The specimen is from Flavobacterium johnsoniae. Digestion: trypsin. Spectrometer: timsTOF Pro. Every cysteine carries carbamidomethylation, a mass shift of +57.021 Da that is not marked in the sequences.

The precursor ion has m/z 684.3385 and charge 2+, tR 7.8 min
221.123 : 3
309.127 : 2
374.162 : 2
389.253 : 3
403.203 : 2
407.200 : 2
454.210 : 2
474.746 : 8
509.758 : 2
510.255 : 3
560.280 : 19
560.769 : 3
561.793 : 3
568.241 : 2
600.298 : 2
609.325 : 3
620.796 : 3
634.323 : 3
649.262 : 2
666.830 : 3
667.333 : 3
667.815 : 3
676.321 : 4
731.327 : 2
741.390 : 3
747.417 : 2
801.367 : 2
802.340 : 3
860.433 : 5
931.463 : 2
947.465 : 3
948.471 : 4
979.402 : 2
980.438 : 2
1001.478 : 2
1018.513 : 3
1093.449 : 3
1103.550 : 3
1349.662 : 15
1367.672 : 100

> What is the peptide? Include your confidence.
TFTASNHGYNKK [confident]

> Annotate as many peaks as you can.
389.253,y3
403.203,b4-H2O
509.758,y9^2
560.280,y10^2
609.325,y5
860.433,y7
947.465,y8
948.471,y8 iso1
1001.478,y9-NH3
1018.513,y9
1093.449,b10
1367.672,parent

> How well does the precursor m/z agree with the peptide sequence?
Calculated m/z: 684.3388; error: -0.4 ppm.

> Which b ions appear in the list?
b10.

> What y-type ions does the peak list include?
y3, y5, y7, y8, y9 and y10.